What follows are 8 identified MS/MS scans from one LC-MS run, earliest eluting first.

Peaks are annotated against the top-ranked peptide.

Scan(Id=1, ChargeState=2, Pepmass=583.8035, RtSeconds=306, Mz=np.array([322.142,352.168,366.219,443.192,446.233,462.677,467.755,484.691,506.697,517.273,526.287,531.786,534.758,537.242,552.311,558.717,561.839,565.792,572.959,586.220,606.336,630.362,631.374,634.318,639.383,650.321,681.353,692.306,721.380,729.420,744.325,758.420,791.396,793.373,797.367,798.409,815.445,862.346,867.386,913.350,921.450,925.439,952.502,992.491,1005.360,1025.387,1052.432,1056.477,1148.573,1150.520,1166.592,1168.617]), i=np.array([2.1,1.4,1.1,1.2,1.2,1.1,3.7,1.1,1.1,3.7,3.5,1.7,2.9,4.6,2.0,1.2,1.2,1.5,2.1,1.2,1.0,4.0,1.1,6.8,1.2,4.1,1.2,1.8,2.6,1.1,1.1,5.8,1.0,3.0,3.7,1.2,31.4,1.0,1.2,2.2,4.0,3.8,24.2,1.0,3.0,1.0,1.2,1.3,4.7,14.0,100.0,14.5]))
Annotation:
m/z 446.233: y4
m/z 517.273: y5 +A
m/z 630.362: y6 +I
m/z 758.420: y7 +Q
m/z 815.445: y8 +G
m/z 952.502: y9 +H
m/z 526.287: y10++ +V
m/z 352.168: b3 +DVH
m/z 537.242: b5 +GQ
m/z 650.321: b6 +I
m/z 721.380: b7 +A
m/z 921.450: b9 +AE
m/z 992.491: b10 +A
m/z 798.409: y8-NH3
m/z 467.755: y9-H2O++
m/z 1166.592: parent
Peptide: DVHGQIAAEAR
Posterior probability: 0.99
Runners-up: none

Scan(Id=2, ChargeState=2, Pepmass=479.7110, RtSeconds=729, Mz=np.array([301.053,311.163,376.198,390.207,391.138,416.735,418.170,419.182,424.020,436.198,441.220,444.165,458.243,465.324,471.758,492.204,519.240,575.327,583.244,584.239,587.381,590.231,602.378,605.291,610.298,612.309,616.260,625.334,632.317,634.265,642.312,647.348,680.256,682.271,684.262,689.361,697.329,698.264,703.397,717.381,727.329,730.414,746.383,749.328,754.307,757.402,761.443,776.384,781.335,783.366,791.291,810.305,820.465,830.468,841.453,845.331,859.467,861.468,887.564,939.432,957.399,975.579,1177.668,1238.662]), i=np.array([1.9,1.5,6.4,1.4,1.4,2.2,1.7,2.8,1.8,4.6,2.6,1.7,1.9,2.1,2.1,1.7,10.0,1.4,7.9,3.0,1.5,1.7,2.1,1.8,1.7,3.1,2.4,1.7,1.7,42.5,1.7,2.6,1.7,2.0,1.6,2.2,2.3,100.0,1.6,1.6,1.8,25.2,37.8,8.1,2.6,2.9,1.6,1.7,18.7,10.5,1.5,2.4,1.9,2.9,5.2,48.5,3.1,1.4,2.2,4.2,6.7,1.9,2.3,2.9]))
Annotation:
m/z 436.198: y3 +TC(cam)R
m/z 583.244: y4 +M(ox)
m/z 698.264: y5 +D
m/z 845.331: y6 +F
m/z 634.265: y5-CH4SO
m/z 680.256: y5-H2O
m/z 781.335: y6-CH4SO
Peptide: LFDM(ox)TC(cam)R
Posterior probability: 0.95
Runners-up: none

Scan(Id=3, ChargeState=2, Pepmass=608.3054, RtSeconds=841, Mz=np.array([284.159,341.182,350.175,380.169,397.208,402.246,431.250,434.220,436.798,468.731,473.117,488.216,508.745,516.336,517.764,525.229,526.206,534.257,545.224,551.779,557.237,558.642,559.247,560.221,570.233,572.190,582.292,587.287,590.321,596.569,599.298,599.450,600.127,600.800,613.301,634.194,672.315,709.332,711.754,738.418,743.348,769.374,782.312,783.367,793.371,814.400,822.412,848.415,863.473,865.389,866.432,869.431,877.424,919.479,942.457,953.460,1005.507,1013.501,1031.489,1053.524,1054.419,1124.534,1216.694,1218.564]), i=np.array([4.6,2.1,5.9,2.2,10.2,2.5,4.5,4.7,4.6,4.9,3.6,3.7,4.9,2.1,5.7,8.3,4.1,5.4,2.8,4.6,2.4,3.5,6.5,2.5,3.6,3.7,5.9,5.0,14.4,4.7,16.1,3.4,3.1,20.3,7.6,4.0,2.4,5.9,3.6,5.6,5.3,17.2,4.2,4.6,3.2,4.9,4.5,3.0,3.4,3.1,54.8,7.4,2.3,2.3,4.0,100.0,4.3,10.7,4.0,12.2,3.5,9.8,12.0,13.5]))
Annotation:
m/z 397.208: y3 +YSK
m/z 769.374: y7
m/z 866.432: y8 +P
m/z 953.460: y9 +S
m/z 350.175: b3 +YVS
m/z 848.415: y8-H2O
m/z 517.764: y10-H2O++
m/z 599.298: parent-H2O++
m/z 284.159: internal VSP
m/z 341.182: internal VSPG
Peptide: YVSPGVTDYSK
Posterior probability: 0.90
Runners-up: none

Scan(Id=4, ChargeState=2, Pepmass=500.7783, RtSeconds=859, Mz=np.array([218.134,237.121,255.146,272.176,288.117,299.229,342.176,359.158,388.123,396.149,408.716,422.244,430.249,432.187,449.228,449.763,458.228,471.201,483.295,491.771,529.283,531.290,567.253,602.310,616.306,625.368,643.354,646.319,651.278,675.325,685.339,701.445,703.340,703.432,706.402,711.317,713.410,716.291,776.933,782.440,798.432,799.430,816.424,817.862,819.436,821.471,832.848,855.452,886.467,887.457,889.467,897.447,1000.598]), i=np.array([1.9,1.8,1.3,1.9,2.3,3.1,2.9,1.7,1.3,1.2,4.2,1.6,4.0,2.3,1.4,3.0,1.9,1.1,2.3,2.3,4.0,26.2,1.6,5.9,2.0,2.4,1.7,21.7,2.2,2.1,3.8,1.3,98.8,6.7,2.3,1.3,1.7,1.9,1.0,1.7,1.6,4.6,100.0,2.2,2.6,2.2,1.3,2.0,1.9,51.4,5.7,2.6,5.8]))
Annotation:
m/z 272.176: y2 +PR
m/z 531.290: y5 +TAS
m/z 646.319: y6 +D
m/z 703.340: y7 +G
m/z 816.424: y8 +L
m/z 408.716: y8++
m/z 887.457: y9 +A
m/z 255.146: y2-NH3
m/z 342.176: y3-NH3
m/z 491.771: parent-H2O++
Peptide: LALGDTASPR
Posterior probability: 0.99
Runners-up: none

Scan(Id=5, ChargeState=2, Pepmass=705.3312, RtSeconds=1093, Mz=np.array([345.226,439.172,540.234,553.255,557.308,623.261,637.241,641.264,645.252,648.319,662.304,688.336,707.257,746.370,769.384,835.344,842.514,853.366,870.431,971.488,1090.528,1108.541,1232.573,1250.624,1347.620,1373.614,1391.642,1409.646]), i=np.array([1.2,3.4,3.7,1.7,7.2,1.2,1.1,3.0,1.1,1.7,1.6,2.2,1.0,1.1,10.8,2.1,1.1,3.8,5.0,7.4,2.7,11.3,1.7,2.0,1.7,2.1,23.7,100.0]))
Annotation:
m/z 345.226: y3 +GIR
m/z 557.308: y5 +PD
m/z 769.384: y7 +PD
m/z 870.431: y8 +T
m/z 971.488: y9 +T
m/z 1108.541: y10 +H
m/z 439.172: b3 +DWH
m/z 641.264: b5 +TT
m/z 1090.528: y10-H2O
m/z 623.261: b5-H2O
m/z 835.344: b7-H2O
m/z 1409.646: parent
Peptide: DWHTTPDPDGIR
Posterior probability: 0.99
Runners-up: none

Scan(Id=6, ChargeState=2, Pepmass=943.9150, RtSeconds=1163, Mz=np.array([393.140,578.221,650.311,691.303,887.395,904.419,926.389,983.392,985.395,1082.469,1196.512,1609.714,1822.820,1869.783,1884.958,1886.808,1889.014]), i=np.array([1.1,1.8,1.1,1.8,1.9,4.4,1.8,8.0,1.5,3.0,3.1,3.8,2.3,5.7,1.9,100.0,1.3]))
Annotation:
m/z 926.389: y7
m/z 983.392: y8 +G
m/z 1082.469: y9 +V
m/z 1196.512: y10 +N
m/z 1609.714: y14
m/z 393.140: b3 +YND
m/z 578.221: b5 +GQ
m/z 691.303: b6 +L
m/z 904.419: b8 +NV
m/z 887.395: b8-NH3
m/z 1886.808: parent
Peptide: YNDGQLNVGEM(ox)SC(cam)IDR
Posterior probability: 0.90
Runners-up: none

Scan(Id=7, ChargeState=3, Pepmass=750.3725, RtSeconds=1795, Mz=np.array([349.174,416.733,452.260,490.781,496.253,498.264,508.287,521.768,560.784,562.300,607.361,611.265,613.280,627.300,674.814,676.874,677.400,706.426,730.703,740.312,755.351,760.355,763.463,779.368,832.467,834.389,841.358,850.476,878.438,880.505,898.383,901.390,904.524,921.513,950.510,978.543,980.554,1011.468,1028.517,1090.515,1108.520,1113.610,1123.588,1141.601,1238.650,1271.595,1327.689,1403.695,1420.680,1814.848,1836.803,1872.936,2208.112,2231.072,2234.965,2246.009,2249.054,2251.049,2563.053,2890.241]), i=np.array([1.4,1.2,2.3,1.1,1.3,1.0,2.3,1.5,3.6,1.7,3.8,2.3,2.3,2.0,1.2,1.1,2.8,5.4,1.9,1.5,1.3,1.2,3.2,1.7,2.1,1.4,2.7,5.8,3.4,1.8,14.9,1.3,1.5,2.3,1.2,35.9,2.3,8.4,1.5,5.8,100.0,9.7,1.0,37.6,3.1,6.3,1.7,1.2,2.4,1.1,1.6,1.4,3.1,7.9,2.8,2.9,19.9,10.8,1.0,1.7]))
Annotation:
m/z 349.174: y3 +SDK
m/z 611.265: y5 +DF
m/z 740.312: y6 +E
m/z 841.358: y7 +T
m/z 898.383: y8 +G
m/z 1011.468: y9 +L
m/z 1108.520: y10 +P
m/z 1271.595: y11 +Y
m/z 508.287: b5
m/z 607.361: b6 +V
m/z 706.426: b7 +V
m/z 850.476: b9 +GS
m/z 921.513: b10 +A
m/z 978.543: b11 +G
m/z 1141.601: b12 +Y
m/z 1238.650: b13 +P
m/z 1090.515: y10-H2O
m/z 627.300: y11-H2O++
m/z 832.467: b9-H2O
m/z 416.733: b9-H2O++
m/z 452.260: b10-H2O++
m/z 1123.588: b12-H2O
m/z 562.300: b12-H2O++
m/z 1113.610: a12
m/z 613.280: internal PLGTED
Peptide: GTVHIVVGSAGYPLGTEDFSDK
Posterior probability: 0.99
Runners-up: none

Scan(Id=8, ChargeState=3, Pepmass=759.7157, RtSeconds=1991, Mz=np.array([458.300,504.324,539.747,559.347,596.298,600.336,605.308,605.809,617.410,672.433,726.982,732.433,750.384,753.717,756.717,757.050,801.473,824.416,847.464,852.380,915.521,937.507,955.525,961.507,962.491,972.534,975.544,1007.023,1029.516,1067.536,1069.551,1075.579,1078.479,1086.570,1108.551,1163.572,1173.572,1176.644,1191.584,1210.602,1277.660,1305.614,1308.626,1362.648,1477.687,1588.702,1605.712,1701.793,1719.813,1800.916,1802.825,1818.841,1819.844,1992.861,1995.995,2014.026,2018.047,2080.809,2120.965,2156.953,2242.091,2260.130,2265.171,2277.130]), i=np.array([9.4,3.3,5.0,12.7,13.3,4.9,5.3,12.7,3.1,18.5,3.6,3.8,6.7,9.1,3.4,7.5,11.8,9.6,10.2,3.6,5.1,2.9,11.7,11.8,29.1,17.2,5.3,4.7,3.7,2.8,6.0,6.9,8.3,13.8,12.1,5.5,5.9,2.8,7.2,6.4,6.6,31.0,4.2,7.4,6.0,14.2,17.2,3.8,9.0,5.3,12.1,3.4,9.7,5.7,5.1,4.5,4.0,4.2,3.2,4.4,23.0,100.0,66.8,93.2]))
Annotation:
m/z 458.300: y4
m/z 559.347: y5 +T
m/z 672.433: y6 +L
m/z 801.473: y7 +E
m/z 915.521: y8 +N
m/z 972.534: y9 +G
m/z 1086.570: y10 +N
m/z 600.336: y11++ +I
m/z 1007.023: y18++
m/z 1078.479: b9
m/z 539.747: b9++
m/z 1191.584: b10 +I
m/z 596.298: b10++
m/z 1305.614: b11 +N
m/z 1362.648: b12 +G
m/z 1605.712: b14 +NE
m/z 1819.844: b16 +LT
m/z 955.525: y9-NH3
m/z 1069.551: y10-NH3
m/z 1995.995: y18-NH3
m/z 1173.572: b10-H2O
m/z 1588.702: b14-NH3
m/z 1701.793: b15-NH3
m/z 1802.825: b16-NH3
m/z 1163.572: a10
m/z 753.717: parent-H2O+++
Peptide: YTVLDHDFSINGNELTPTLK
Posterior probability: 0.90
Runners-up: none

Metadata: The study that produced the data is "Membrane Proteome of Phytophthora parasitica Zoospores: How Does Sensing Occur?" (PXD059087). Sample: Phytophthora nicotianae. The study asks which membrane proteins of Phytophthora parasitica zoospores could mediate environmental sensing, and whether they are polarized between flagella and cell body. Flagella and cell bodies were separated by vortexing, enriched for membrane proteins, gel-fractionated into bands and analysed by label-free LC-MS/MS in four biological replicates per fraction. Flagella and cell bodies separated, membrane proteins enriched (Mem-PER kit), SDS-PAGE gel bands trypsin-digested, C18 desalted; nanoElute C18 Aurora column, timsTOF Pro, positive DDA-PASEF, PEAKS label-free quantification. The sample: material: zoospore flagella membrane fraction; time: zoospore stage; medium: V8 liquid medium, then 2% water agar for 7 days, zoospores released in water; extract: membrane-enriched (Mem-PER), SDS-PAGE gel band in-gel tryptic digest. For digestion, trypsin was used. Data were collected on timsTOF Pro.